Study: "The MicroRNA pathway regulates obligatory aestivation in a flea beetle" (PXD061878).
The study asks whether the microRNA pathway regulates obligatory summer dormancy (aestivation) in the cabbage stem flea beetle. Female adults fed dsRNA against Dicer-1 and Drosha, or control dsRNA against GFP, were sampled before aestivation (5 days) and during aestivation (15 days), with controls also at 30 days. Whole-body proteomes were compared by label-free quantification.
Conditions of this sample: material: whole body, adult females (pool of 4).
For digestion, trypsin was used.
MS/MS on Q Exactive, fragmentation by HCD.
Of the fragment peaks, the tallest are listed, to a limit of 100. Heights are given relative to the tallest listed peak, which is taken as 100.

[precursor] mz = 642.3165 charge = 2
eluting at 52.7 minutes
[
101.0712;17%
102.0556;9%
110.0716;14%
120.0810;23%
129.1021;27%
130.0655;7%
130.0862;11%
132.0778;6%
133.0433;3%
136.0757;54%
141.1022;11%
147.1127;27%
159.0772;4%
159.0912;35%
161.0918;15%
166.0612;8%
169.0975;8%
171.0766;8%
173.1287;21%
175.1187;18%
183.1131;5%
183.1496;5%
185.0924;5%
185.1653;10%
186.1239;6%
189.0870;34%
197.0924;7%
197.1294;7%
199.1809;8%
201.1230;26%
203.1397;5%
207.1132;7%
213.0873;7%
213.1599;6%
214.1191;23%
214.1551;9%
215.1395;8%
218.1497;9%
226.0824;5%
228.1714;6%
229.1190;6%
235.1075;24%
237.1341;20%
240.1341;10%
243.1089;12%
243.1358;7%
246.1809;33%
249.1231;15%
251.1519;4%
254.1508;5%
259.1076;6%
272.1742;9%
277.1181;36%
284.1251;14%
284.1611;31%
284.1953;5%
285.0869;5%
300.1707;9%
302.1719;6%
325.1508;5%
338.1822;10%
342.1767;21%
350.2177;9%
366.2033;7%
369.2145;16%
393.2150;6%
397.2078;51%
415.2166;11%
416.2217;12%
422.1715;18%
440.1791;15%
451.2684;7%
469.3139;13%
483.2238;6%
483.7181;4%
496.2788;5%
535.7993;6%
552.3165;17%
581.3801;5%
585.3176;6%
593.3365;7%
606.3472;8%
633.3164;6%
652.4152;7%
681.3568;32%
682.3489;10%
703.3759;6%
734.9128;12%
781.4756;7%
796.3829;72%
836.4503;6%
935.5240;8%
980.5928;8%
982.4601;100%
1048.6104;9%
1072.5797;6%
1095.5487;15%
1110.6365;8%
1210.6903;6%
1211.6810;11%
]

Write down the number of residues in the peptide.
Residues: 10.

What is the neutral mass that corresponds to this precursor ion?
It is 1282.618 Da, since (m/z − 1.00728) × 2 gives that value.

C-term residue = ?
R (arginine).

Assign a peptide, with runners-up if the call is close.
TSIWDETLYR (0.99)

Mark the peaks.
175.1187 y1, 338.1822 y2, 451.2684 y3, 552.3165 y4, 681.3568 y5, 796.3829 y6, 982.4601 y7, 1095.5487 y8, 189.0870 b2, 302.1719 b3, 483.2238 y7-NH3^2, 171.0766 b2-H2O, 284.1611 b3-H2O, 161.0918 a2, 633.3164 precursor-H2O^2, 102.0556 imm(E), 136.0757 imm(Y), 159.0912 imm(W)
Looks chimeric with: VNQIGTVTESIQAHLLAK, 3+, precursor 641.36. Ions: 147.1127 y1, 214.1191 b2, 218.1497 y2, 342.1767 b3, 581.3801 y5, 652.4152 y6, 980.5928 y9